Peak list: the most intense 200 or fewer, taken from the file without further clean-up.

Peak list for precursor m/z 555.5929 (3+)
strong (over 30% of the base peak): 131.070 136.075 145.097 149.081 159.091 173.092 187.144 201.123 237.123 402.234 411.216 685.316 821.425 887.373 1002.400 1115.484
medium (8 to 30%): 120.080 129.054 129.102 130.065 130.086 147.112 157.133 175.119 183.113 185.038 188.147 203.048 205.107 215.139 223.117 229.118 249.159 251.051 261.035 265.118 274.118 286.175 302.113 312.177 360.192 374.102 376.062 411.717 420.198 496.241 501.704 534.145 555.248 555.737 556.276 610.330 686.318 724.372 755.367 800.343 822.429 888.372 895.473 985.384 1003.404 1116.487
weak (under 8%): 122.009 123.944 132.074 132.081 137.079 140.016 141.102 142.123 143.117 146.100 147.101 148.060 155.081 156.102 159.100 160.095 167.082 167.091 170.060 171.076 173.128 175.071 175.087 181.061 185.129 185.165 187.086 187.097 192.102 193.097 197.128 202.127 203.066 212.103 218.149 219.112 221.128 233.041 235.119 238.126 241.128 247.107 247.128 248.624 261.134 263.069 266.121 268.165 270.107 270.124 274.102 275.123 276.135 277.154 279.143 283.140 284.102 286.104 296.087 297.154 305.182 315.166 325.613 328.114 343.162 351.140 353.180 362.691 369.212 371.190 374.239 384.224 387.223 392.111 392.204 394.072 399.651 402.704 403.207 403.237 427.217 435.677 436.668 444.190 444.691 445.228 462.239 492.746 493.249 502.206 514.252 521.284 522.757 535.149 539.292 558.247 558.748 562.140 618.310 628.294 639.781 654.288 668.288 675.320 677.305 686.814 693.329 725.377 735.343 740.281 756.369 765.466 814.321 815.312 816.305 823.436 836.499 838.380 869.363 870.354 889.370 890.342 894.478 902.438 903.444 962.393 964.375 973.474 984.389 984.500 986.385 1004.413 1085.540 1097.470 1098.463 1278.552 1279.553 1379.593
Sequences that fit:
- TAITYIDSDGNW[Oxidation]HR [0.90]
Modifications: oxidation on W12
Molecular formula: C72H105N21O25
Precursor mass error: -1.3 ppm
Share of listed intensity explained: 33%
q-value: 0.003
Residues whose order the peaks leave open: T1-A2
Peak labels:
Imm-Y: 136.075
a2: 145.097
y8: 1002.400
Imm-W: 159.091
b2: 173.092
y5: 685.316
y7: 887.373
y9: 1115.484
y8 iso1: 1003.404
y1: 175.119
y7 iso1: 888.372
y9 iso1: 1116.487
y6: 800.343
y3-H2O: 496.241
y2: 312.177
y5 iso1: 686.318
y8++: 501.704
b3: 286.175
y5++: 343.162
y10: 1278.552
y9++: 558.247
y8-H2O: 984.389
Imm-W iso1: 160.095
y3: 514.252
b3-H2O: 268.165
y7-NH3: 870.354
y10 iso1: 1279.553
y9-NH3: 1098.463
Imm-Y iso1: 137.079
y7-NH3++: 435.677
y8++ iso1: 502.206
b4-H2O: 369.212
y5-NH3: 668.288
b4: 387.223
y4: 628.294
y9-H2O: 1097.470
y7-H2O: 869.363
y7++: 444.190
y11: 1379.593
y8 iso2: 1004.413
y10++: 639.781
b2-H2O: 155.081
y9++ iso1: 558.748
y7 iso2: 889.370
a2 iso1: 146.100

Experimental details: The sample analysed here came from Marchantia polymorpha. enzyme=trypsin. The mass spectrometer used was Orbitrap Exploris 480, with HCD as the fragmentation method.